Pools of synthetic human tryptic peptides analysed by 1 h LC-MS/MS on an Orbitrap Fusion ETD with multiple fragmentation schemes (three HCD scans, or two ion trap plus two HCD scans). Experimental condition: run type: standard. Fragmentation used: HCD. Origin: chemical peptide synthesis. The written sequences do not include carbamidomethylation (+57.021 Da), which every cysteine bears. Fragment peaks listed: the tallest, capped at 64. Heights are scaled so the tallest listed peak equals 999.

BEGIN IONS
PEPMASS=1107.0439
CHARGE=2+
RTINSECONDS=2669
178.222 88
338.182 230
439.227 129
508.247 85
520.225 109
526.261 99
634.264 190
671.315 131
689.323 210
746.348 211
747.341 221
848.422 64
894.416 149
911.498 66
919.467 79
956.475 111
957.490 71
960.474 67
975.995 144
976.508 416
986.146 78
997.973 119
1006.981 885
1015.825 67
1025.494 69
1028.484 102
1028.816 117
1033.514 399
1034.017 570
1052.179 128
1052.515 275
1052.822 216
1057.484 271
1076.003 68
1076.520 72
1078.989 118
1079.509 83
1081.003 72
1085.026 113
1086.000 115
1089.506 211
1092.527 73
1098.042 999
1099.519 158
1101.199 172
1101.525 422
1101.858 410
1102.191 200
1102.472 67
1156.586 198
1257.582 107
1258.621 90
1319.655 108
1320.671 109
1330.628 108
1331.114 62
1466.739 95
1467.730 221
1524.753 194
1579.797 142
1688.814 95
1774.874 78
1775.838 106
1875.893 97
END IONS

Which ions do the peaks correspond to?
- 520.23: y4
- 634.26: y5
- 747.34: y6
- 894.42: y7
- 1057.48: y8
- 1257.58: y10
- 1467.73: y12
- 1524.75: y13
- 1774.87: y15
- 1875.89: y16
- 1006.98: y17++
- 338.18: b3
- 439.23: b4
- 526.26: b5
- 689.32: b6
- 746.35: b7
- 956.48: b9
- 1156.59: b11
- 1319.66: b12
- 1466.74: b13
- 1579.80: b14
- 976.00: b17++
- 1033.51: b18++
- 997.97: y17-H2O++
- 508.25: b5-H2O
- 671.32: b6-H2O
- 1098.04: precursor-H2O++
- 1034.02: b18++ isotope

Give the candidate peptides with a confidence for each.
TVHTSYGPITVYFLNKEDE
Certainty: high

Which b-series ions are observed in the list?
b3, b4, b5, b6, b7, b9, b11, b12, b13, b14, b17 and b18.

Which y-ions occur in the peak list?
y4, y5, y6, y7, y8, y10, y12, y13, y15, y16 and y17.

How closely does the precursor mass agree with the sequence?
The error is +2.0 ppm, given a calculated m/z of 1107.0417.